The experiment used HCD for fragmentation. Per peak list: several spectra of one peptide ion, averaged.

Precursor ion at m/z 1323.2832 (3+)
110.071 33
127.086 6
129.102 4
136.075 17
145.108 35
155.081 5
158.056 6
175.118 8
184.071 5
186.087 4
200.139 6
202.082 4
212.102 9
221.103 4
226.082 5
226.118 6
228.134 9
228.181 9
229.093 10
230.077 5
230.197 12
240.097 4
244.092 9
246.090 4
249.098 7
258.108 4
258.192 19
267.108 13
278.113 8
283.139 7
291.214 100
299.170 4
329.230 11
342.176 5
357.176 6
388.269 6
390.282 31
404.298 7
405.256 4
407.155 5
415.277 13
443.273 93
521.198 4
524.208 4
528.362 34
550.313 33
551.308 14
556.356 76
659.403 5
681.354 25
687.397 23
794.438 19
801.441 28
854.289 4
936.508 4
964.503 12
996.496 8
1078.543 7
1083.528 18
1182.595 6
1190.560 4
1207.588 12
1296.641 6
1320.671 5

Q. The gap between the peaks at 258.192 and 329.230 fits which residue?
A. A residue mass of 71.037, that of alanine (A), matches the observed gap of 71.038.

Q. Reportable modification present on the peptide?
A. Yes. Modification list: an iTRAQ 4-plex tag on the N-terminus, carbamidomethylation on C29 and an iTRAQ 4-plex tag on K31.

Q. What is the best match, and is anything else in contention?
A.
  (itraq4)-LANLMNYNELINNDDEHEQEQNVSSDIMC(cam)VK(itraq4) (99%)

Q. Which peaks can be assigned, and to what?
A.
291.21  y1
390.28  y2
550.31  y3
681.35  y4
794.44  y5
996.50  y7
1083.53  y8
1182.60  y9
1296.64  y10
258.19  b1
329.23  b2
443.27  b3
556.36  b4
687.40  b5
801.44  b6
964.50  b7
1078.54  b8
1207.59  b9
1320.67  b10
1190.56  b9-NH3
230.20  a1
415.28  a3
528.36  a4
659.40  a5
936.51  a7
186.09  internal-AN
200.14  internal-NL-CO
202.08  internal-ND-CO
226.08  internal-NE-H2O
228.13  internal-NL
229.09  internal-NN
230.08  internal-ND
240.10  internal-EQ-H2O
244.09  internal-NE
246.09  internal-MN
249.10  internal-EH-H2O
258.11  internal-EQ
267.11  internal-EH
278.11  internal-NY
299.17  internal-ANL
342.18  internal-INN
357.18  internal-NEL
407.16  internal-YNE
521.20  internal-NYNE
524.21  internal-EHEQ
110.07  H immonium
136.08  Y immonium
145.11  tag ion
551.31  y3 M+1

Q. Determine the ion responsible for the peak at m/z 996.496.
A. Peak m/z 996.496 -> y7: the last 7 residues (SDIMCVK), charge 1+.

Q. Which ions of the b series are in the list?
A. b1, b2, b3, b4, b5, b6, b7, b8, b9 and b10.

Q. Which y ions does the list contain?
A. y1, y2, y3, y4, y5, y7, y8, y9 and y10.